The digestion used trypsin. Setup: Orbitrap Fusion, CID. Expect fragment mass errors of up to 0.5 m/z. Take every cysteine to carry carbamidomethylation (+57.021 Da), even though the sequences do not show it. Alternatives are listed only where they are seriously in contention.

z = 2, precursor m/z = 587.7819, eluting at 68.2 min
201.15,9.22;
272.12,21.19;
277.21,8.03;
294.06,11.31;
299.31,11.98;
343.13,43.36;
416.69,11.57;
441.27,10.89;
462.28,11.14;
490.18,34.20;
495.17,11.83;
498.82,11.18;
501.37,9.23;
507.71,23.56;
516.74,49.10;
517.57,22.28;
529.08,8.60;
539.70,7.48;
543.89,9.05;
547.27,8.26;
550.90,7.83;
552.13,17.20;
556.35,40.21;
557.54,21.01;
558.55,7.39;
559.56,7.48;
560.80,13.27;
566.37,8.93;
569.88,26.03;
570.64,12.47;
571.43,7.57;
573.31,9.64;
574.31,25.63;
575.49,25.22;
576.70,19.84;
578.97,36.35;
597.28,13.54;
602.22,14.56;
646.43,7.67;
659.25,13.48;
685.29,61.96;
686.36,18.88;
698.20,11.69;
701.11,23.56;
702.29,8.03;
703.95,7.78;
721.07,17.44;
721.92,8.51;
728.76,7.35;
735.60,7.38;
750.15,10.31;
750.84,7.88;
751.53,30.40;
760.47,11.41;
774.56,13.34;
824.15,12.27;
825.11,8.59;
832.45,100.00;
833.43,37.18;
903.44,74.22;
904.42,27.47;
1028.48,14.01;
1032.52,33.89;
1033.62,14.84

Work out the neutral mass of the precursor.
The expression (m/z − 1.00728) × 2 evaluates to 1173.549 Da.

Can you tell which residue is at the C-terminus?
Lysine (K).

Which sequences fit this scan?
AAEAFEDFFK [near certain]

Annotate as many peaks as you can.
294.06	y2
441.27	y3
556.35	y4
685.29	y5
832.45	y6
416.69	y6^2
903.44	y7
1032.52	y8
516.74	y8^2
272.12	b3
343.13	b4
490.18	b5
1028.48	b9
277.21	y2-17
462.28	a5
578.97	prec-18^2
686.36	y5+i
833.43	y6+i
904.42	y7+i
1033.62	y8+i

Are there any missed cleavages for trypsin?
There are none.